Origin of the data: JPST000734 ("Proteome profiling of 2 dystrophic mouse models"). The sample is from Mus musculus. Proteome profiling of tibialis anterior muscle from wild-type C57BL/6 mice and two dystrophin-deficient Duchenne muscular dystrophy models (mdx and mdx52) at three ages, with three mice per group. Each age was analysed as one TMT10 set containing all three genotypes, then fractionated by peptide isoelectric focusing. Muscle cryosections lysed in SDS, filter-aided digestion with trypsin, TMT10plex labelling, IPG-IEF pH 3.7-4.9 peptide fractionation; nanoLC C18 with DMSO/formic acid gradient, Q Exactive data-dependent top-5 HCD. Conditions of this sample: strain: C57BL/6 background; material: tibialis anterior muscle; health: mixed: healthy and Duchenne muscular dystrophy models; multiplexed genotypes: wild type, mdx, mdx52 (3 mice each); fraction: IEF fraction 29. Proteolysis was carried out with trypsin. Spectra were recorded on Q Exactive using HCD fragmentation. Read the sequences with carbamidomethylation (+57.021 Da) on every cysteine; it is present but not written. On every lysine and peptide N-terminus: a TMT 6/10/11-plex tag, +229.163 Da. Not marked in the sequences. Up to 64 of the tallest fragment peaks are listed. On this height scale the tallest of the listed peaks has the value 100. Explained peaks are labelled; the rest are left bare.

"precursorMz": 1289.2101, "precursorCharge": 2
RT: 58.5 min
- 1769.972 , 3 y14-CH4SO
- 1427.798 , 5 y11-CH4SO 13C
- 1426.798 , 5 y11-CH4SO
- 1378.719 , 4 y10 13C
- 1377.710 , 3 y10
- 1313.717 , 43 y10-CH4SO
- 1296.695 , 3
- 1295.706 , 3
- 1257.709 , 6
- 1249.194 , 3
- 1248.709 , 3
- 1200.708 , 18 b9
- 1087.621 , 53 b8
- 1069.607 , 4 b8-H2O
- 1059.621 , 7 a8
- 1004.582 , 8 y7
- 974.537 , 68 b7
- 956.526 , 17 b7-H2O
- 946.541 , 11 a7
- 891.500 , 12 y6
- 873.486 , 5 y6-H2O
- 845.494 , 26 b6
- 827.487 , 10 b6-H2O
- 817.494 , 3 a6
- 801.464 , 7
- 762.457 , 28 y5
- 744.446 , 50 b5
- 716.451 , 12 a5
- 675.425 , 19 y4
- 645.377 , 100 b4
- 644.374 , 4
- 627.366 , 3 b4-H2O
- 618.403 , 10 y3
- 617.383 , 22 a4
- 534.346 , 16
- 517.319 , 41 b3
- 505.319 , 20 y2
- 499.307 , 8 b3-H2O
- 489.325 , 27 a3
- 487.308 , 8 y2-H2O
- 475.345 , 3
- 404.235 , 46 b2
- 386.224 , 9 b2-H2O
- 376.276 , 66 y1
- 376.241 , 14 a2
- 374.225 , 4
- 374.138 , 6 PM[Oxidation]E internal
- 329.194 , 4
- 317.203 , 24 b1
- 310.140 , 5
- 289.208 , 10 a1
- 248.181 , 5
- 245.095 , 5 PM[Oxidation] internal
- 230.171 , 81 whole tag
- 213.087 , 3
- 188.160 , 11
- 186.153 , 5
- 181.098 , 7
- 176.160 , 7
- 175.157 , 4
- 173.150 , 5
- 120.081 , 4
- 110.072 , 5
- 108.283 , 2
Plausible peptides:
1. SSLQVTELLPM[Oxidation]EIESGLEK - confident
Molecular formula: C107[13C]8H195N23[15N]2O38S; Theoretical neutral mass: 2576.4025 Da; Matched intensity: 88%; Cleavages seen: 16 of 18; Order not shown by the fragments: P10-E12